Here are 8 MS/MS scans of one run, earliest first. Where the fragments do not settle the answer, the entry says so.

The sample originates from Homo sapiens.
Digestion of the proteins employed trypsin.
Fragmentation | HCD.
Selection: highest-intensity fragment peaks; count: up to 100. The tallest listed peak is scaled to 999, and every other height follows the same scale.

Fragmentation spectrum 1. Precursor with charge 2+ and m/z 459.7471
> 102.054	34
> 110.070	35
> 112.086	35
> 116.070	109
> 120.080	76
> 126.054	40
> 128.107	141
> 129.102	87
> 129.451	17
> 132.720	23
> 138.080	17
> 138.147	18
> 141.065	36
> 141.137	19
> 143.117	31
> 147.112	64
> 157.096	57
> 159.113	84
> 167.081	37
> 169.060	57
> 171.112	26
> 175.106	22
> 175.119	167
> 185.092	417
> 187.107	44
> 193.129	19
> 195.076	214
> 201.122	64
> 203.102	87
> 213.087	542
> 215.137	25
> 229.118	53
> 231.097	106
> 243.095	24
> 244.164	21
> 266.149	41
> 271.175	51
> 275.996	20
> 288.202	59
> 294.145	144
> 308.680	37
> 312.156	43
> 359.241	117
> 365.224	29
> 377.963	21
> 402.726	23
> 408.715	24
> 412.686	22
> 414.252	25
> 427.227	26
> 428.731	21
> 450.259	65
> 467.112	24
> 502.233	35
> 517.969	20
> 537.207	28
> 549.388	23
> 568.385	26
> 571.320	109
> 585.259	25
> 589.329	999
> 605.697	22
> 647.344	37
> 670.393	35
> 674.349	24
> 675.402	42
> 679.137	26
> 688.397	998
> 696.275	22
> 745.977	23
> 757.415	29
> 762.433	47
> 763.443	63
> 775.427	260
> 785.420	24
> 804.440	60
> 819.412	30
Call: [Acetyl]-TSVETALR
Conf.: 99%
Alternative assignments: none in contention
Elemental formula: C38H67N11O15 | Backbone bonds with an ion: 6 of 7
Identified fragments: imm(E) = 102.054; imm(R-NH3) = 112.086; a(1) = 116.070; int. SV-CO = 159.113; y(1) = 175.119; int. SV = 187.107; int. VE-CO = 201.122; a(2) = 203.102; b(2)-H2O = 213.087; int. VE = 229.118; b(2) = 231.097; y(2)-NH3 = 271.175; y(2) = 288.202; b(3)-H2O = 312.156; y(3) = 359.241; y(5)-H2O = 571.320; y(5) = 589.329; y(6)-H2O = 670.393; y(6) = 688.397; y(7)-H2O = 757.415; y(7) = 775.427

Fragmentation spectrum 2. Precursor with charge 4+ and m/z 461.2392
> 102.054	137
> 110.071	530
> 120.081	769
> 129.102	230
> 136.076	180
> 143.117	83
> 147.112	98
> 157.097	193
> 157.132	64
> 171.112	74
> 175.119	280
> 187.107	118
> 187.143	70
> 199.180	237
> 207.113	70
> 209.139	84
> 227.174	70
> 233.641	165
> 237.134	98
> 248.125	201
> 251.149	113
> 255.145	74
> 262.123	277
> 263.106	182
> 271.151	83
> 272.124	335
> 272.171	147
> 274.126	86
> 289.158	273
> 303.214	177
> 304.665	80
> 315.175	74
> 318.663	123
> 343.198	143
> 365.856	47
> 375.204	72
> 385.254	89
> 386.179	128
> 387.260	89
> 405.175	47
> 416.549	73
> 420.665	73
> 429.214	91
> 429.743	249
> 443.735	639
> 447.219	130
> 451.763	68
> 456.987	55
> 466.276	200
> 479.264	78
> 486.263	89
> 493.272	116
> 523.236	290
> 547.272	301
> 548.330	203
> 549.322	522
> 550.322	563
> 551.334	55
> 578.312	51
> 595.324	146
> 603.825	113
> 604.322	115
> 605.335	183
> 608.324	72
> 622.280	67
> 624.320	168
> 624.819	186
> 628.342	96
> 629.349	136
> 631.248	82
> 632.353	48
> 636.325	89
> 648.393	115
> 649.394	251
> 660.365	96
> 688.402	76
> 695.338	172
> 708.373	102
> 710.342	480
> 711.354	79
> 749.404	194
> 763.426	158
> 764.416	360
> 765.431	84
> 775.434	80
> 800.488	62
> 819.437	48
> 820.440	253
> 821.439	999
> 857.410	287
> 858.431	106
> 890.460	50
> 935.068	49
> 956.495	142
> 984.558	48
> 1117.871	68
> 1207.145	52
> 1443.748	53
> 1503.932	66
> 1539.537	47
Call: NRN[Deamidated]HLLHVFDEYKR
Conf.: 80%
Alternative assignments: N[Deamidated]RNHLLHVFDEYKR, 15%
Same sequence; the site is what is uncertain.
Identified fragments (best match): imm(E) = 102.054; imm(H) = 110.071; imm(F) = 120.081; imm(Y) = 136.076; y(1) = 175.119; int. LL-CO = 199.180; int. HV-CO = 209.139; int. LL = 227.174; y(3)++ = 233.641; int. HV = 237.134; int. HL = 251.149; b(4)++ = 262.123; b(2) = 271.151; y(4)-H2O++ = 289.158; y(2) = 303.214; b(5)++ = 318.663; b(6)++ = 375.204; b(3) = 386.179; b(10)+++ = 416.549; y(6)++ = 429.214; b(7)++ = 443.735; p-NH3++++ = 456.987; y(3) = 466.276; int. N[Deamidated]HLL = 479.264; y(11)+++ = 486.263; b(8)++ = 493.272; b(4) = 523.236; y(8)++ = 547.272; y(4) = 595.324; y(9)++ = 603.825; y(9)++ isotope = 604.322; a(5) = 608.324; b(10)++ = 624.320; b(10)++ isotope = 624.819; b(5) = 636.325; y(10)++ = 660.365; y(5) = 710.342; b(6) = 749.404; y(6) = 857.410; y(7) = 956.495

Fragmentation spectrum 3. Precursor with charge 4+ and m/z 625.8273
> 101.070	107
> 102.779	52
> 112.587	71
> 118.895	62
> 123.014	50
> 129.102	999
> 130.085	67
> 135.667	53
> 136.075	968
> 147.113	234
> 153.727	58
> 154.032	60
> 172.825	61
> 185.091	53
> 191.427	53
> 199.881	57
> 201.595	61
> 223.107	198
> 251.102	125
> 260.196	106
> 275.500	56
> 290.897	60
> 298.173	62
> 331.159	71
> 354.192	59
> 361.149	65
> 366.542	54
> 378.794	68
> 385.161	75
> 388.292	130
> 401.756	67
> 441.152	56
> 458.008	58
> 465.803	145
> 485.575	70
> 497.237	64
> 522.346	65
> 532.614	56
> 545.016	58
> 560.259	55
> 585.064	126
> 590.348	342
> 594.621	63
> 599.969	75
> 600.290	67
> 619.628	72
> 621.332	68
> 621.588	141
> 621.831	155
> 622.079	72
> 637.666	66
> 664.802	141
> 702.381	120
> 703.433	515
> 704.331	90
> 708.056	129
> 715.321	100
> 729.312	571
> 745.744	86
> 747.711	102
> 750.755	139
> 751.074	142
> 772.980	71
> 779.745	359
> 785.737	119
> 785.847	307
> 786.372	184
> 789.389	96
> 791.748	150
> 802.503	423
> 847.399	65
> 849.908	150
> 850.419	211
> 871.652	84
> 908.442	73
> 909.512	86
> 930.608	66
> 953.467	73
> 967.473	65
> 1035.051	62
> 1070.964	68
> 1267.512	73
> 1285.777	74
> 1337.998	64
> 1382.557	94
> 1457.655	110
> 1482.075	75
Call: YSQKEDRYEEEIKVLSDKLK
Conf.: 99%
Alternative assignments: none in contention
Elemental formula: C110H178N28O38 | Backbone bonds with an ion: 12 of 19
Identified fragments: imm(Q) = 101.070; y(1)-H2O = 129.102; y(1)-NH3 = 130.085; imm(Y) = 136.075; y(1) = 147.113; a(2) = 223.107; b(2) = 251.102; y(2) = 260.196; int. SDK = 331.159; b(3)-H2O = 361.149; y(3) = 388.292; y(7)++ = 401.756; y(8)++ = 465.803; y(9)++ = 522.346; y(19)++++ = 585.064; y(5) = 590.348; b(14)+++ = 599.969; p-H2O++++ = 621.332; p-H2O++++ isotope = 621.588; b(15)+++ = 637.666; b(10)++ = 664.802; y(6) = 703.433; y(17)+++ = 708.056; b(11)++ = 729.312; b(18)+++ = 747.711; y(19)+++ = 779.745; b(12)++ = 785.847; y(7) = 802.503; b(13)++ = 849.908; y(8) = 930.608

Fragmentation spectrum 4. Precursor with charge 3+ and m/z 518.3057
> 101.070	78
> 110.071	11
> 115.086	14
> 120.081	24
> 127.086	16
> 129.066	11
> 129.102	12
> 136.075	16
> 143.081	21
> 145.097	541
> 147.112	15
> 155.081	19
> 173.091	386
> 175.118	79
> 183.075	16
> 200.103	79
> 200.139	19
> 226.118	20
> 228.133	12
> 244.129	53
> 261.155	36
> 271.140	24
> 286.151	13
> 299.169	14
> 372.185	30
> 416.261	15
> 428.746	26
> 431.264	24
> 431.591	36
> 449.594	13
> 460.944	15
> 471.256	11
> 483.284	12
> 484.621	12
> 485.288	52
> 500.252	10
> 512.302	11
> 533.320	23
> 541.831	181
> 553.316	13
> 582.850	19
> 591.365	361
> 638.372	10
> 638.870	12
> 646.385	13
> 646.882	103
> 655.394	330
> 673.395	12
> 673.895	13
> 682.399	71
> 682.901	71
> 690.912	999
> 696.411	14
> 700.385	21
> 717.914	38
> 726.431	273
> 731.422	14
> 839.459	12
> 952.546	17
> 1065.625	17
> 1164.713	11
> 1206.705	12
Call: TAAQVLIRFHIQR
Conf.: 99%
Alternative assignments: none in contention
Elemental formula: C70H117N23O17 | Backbone bonds with an ion: 11 of 12
Identified fragments: imm(Q) = 101.070; imm(H) = 110.071; int. AA-CO = 115.086; imm(F) = 120.081; int. AA = 143.081; a(2) = 145.097; b(2)-H2O = 155.081; b(2) = 173.091; y(1) = 175.118; int. AQ = 200.103; int. QV-CO = 200.139; b(3)-H2O = 226.118; int. QV = 228.133; b(3) = 244.129; int. AAQ = 271.140; y(2)-NH3 = 286.151; int. AQV = 299.169; b(4) = 372.185; y(3) = 416.261; y(6)++ = 428.746; y(11)+++ = 460.944; b(5) = 471.256; y(12)+++ = 484.621; y(7)++ = 485.288; p-H2O+++ = 512.302; y(8)-NH3++ = 533.320; y(8)++ = 541.831; y(4) = 553.316; y(9)-NH3++ = 582.850; y(9)++ = 591.365; y(10)-NH3++ = 646.882; y(10)++ = 655.394; y(11)-NH3++ = 682.399; y(11)-NH3++ isotope = 682.901; y(11)++ = 690.912; y(5) = 700.385; y(12)-NH3++ = 717.914; y(12)++ = 726.431; y(6)-NH3 = 839.459; y(7)-NH3 = 952.546; y(8)-NH3 = 1065.625

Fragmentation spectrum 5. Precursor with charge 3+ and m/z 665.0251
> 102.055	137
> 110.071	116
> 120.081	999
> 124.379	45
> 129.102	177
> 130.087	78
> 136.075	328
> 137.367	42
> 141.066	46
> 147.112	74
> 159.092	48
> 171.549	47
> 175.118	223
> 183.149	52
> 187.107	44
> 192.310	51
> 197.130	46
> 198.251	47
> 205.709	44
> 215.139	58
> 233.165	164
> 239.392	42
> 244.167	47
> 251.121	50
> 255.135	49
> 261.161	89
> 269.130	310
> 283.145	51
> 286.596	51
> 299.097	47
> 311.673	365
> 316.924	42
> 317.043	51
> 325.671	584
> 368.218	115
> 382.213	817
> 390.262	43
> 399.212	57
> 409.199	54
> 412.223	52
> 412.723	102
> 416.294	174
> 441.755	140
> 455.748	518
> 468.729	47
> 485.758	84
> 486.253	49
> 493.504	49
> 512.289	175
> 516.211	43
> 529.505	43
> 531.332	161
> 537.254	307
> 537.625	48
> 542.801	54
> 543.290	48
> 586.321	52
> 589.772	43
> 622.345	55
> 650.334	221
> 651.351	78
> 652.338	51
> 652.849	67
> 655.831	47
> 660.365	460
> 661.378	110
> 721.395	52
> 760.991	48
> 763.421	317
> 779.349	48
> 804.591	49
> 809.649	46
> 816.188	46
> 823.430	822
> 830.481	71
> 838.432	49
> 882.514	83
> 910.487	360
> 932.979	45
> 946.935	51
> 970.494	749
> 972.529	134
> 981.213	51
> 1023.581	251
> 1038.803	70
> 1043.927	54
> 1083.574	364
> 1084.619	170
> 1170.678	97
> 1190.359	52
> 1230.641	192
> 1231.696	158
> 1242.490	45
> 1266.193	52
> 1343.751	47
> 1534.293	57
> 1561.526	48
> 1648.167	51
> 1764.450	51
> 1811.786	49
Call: DRHQILFLFYEDIKR
Conf.: 99%
Alternative assignments: none in contention
Elemental formula: C93H141N25O24 | Backbone bonds with an ion: 11 of 14
Identified fragments: imm(E) = 102.055; imm(H) = 110.071; imm(F) = 120.081; imm(Y) = 136.075; y(1) = 175.118; int. LF-CO = 233.165; int. LF = 261.161; b(4)++ = 269.130; b(5)++ = 325.671; b(6)++ = 382.213; b(3) = 409.199; y(6)++ = 412.223; y(3) = 416.294; b(7)++ = 455.748; y(7)++ = 485.758; int. EDIK = 486.253; b(8)++ = 512.289; y(4) = 531.332; b(4) = 537.254; a(5) = 622.345; b(5) = 650.334; y(5) = 660.365; b(6) = 763.421; y(6) = 823.430; b(7) = 910.487; y(7) = 970.494; b(8) = 1023.581; y(8) = 1083.574; y(9) = 1230.641; y(10) = 1343.751

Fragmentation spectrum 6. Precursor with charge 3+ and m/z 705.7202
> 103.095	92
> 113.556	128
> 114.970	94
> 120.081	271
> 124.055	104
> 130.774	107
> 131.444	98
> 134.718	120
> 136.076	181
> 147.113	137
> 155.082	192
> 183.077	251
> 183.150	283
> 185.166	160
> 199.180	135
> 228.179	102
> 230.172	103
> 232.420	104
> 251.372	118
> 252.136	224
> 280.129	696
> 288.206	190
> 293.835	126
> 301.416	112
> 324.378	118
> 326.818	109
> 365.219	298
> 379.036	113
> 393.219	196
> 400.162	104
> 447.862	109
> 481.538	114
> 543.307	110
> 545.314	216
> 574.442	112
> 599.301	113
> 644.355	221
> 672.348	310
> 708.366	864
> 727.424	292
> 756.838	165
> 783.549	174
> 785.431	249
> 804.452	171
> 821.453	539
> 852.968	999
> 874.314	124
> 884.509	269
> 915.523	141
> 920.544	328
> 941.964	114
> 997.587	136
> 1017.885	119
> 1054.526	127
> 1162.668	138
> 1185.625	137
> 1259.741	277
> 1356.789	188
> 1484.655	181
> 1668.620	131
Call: [Acetyl]-TGPLPPGPPPEIVIYQELR
Conf.: 90%
Alternative assignments: none in contention
Elemental formula: C99H155N23O28 | Backbone bonds with an ion: 10 of 18
Identified fragments: imm(Y) = 136.076; b(2)-H2O = 183.077; int. PPG = 252.136; b(3)-H2O = 280.129; y(2) = 288.206; int. GPLP = 365.219; b(4)-H2O = 393.219; y(4) = 545.314; b(7)-H2O = 644.355; y(5) = 708.366; y(12)++ = 727.424; y(14)++ = 804.452; y(6) = 821.453; y(15)++ = 852.968; y(7) = 920.544; y(9) = 1162.668; y(11) = 1356.789

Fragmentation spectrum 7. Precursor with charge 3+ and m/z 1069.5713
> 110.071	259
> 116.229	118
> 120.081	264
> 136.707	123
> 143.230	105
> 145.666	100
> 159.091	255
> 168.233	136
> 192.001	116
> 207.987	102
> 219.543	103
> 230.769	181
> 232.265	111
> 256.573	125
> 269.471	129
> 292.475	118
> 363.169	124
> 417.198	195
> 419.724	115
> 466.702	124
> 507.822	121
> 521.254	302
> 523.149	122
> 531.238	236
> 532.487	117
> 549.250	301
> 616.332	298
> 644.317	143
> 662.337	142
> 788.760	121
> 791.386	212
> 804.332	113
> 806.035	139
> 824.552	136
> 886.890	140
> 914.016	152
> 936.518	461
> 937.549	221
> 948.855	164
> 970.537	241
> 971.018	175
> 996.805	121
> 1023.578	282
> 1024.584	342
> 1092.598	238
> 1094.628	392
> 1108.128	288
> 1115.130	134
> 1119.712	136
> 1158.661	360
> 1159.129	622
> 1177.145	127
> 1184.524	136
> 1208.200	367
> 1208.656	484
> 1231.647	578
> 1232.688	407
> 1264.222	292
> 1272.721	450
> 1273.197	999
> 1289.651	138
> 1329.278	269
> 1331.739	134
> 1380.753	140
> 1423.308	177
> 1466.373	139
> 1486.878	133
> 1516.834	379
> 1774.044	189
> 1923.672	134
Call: AGFSWIEVTFKN[Deamidated]PLVWVHASPEHVVVTR
Conf.: 85%
Alternative assignments: none in contention
Elemental formula: C152H224N38O39 | Backbone bonds with an ion: 10 of 27
Identified fragments: imm(H) = 110.071; imm(F) = 120.081; imm(W) = 159.091; b(4) = 363.169; a(5) = 521.254; b(5)-H2O = 531.238; b(5) = 549.250; y(11)++ = 616.332; b(6)-H2O = 644.317; b(6) = 662.337; b(7) = 791.386; y(8) = 936.518; y(17)++ = 971.018; y(9) = 1023.578; y(9) isotope = 1024.584; y(20)++ = 1159.129; y(21)++ = 1208.656; y(11) = 1231.647; y(22)++ = 1273.197; y(13) = 1516.834

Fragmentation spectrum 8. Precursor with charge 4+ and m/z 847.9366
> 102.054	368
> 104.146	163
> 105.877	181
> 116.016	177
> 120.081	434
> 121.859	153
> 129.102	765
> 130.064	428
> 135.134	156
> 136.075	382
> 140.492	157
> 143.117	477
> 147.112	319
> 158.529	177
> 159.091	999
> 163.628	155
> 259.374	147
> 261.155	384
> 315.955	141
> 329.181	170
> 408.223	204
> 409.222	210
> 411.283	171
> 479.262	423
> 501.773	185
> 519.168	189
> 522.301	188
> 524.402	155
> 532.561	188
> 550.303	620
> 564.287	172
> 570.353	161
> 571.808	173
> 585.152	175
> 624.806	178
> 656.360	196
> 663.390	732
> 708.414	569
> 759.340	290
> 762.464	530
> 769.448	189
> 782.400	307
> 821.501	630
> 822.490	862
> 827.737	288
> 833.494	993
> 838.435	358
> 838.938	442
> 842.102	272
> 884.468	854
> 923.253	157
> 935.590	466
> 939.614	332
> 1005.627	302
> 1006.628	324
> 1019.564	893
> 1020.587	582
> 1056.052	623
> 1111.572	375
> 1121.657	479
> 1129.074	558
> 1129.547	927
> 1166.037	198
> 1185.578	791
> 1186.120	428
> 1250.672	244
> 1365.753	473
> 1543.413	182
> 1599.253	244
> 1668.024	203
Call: AKDLVELDPEVEGTKPSATEM[Oxidation]IWAVLAAFNK
Conf.: 90%
Alternative assignments: none in contention
Elemental formula: C152H242N36O49S | Backbone bonds with an ion: 12 of 30
Identified fragments: imm(E) = 102.054; imm(F) = 120.081; y(1)-H2O = 129.102; y(1) = 147.112; imm(W) = 159.091; y(2) = 261.155; y(3) = 408.223; y(4) = 479.262; y(9)-NH3++ = 501.773; y(5) = 550.303; b(6) = 656.360; y(6) = 663.390; y(7) = 762.464; b(7) = 769.448; y(14)-NH3++ = 782.400; y(8) = 833.494; b(8) = 884.468; y(9) = 1019.564; b(22)++ = 1185.578